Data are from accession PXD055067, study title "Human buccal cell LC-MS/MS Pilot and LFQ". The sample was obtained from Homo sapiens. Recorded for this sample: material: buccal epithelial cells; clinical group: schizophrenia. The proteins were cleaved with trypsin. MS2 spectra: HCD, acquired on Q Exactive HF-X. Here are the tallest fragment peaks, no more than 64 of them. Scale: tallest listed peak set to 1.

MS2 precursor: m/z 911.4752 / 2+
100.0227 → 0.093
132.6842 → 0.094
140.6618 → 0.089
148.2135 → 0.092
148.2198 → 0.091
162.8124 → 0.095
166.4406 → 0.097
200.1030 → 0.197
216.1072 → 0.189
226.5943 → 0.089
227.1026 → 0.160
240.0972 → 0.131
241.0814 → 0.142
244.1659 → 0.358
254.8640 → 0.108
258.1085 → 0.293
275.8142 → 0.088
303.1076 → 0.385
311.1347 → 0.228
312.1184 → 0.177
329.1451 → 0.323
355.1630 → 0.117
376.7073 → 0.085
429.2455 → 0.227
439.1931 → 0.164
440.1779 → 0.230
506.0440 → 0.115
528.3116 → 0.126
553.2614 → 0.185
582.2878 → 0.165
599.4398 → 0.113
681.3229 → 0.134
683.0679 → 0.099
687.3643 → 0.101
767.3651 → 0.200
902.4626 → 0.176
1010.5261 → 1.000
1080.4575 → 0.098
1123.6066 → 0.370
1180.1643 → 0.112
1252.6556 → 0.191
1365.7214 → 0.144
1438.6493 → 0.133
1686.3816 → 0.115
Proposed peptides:
* QEAQLELPEQQVGQPK (prob. 0.99)
Mods: none
Molecular formula: C78H128N22O28
Monoisotopic mass: 1820.9268 Da
Error: +4.9 ppm
From protein: Involucrin (IVL, P07476)
Precursor neutral mass: 1820.936 Da
Stretches of unproven order: Q1-E2, P8-Q11, G13-Q14, P15-K16
Fragment matches:
- 200.1030: AQ internal
- 227.1026: PE internal
- 240.0972: b2-H2O
- 241.0814: b2-NH3
- 244.1659: y2
- 258.1085: b2
- 311.1347: b3-H2O
- 312.1184: b3-NH3
- 329.1451: b3
- 355.1630: PEQ internal
- 429.2455: y4
- 439.1931: b4-H2O
- 440.1779: b4-NH3
- 528.3116: y5
- 553.2614: b5-NH3
- 582.2878: PEQQV internal
- 681.3229: b6-H2O
- 902.4626: precursor-H2O++
- 1010.5261: y9
- 1123.6066: y10
- 1252.6556: y11
- 1365.7214: y12